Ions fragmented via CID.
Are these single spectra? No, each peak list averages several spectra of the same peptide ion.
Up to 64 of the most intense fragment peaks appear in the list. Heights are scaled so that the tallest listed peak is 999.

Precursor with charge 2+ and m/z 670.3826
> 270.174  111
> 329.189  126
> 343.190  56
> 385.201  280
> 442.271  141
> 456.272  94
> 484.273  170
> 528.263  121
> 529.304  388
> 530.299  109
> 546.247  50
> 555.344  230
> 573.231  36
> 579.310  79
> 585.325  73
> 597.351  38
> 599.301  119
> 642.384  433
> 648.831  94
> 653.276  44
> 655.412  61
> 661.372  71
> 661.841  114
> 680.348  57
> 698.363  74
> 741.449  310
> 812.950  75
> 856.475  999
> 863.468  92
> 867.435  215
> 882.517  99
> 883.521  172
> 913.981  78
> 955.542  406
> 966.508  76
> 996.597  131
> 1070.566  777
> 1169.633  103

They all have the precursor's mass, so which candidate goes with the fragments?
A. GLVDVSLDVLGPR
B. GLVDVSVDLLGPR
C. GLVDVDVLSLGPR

C; GLVDVDVLSLGPR. b and y ion matches: 10 for A, 11 for B and 15 for C.

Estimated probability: 99%
Annotation: y8 856.475; y10 1070.566; y6 642.384; y9 955.542; y5 529.304; y7 741.449; b4 385.201; b5 484.273; y4 442.271; y3 329.189; b6 599.301; b3 270.174; y5 isotope 530.299; y11 1169.633; a5 456.272; b7 698.363; y11++ 585.325; prec-H2O++ 661.372; b7-H2O 680.348